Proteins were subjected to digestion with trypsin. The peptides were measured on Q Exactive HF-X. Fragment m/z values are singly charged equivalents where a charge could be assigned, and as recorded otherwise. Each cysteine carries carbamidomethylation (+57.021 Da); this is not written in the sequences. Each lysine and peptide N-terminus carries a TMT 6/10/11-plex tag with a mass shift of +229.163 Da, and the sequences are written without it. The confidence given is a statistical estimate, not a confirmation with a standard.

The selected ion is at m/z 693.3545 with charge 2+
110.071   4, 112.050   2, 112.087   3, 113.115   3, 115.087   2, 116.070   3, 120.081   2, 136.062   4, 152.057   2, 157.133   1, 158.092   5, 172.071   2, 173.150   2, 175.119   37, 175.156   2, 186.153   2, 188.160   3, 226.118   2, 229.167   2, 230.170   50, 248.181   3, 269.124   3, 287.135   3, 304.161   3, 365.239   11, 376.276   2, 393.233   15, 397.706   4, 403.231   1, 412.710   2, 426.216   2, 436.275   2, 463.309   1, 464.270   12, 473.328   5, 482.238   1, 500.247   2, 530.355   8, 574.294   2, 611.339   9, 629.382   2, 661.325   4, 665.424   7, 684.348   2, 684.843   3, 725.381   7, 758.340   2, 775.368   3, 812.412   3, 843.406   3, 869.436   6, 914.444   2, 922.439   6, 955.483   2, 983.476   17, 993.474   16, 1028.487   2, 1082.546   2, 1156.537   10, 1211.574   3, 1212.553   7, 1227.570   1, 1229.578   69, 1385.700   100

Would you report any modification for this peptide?
Nope.

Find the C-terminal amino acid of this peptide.
Arginine (R)

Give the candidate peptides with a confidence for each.
YAFNSGNVER
Confidence in the match: 0.99
Other contenders: n/a

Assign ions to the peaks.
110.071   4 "?", 112.050   2 "?", 112.087   3 "Imm-R-NH3", 113.115   3 "?", 115.087   2 "?", 116.070   3 "?", 120.081   2 "Imm-F", 136.062   4 "?", 152.057   2 "?", 157.133   1 "?", 158.092   5 "y1-NH3", 172.071   2 "?", 173.150   2 "?", 175.119   37 "y1", 175.156   2 "?", 186.153   2 "?", 188.160   3 "?", 226.118   2 "?", 229.167   2 "?", 230.170   50 "cleaved tag", 248.181   3 "?", 269.124   3 "?", 287.135   3 "y2-NH3", 304.161   3 "y2", 365.239   11 "a1", 376.276   2 "?", 393.233   15 "b1", 397.706   4 "?", 403.231   1 "y3", 412.710   2 "?", 426.216   2 "?", 436.275   2 "a2", 463.309   1 "?", 464.270   12 "b2", 473.328   5 "?", 482.238   1 "?", 500.247   2 "y4-NH3", 530.355   8 "?", 574.294   2 "y5", 611.339   9 "b3", 629.382   2 "?", 661.325   4 "y6", 665.424   7 "?", 684.348   2 "precursor-H2O++", 684.843   3 "precursor-NH3++", 725.381   7 "b4", 758.340   2 "y7-NH3", 775.368   3 "y7", 812.412   3 "b5", 843.406   3 "?", 869.436   6 "b6", 914.444   2 "?", 922.439   6 "y8", 955.483   2 "a7", 983.476   17 "b7", 993.474   16 "y9", 1028.487   2 "?", 1082.546   2 "b8", 1156.537   10 "?", 1211.574   3 "?", 1212.553   7 "?", 1227.570   1 "?", 1229.578   69 "?", 1385.700   100 "precursor"

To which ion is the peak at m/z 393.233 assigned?
Peak m/z 393.233 -> b1: the first residue (Y), charge 1+.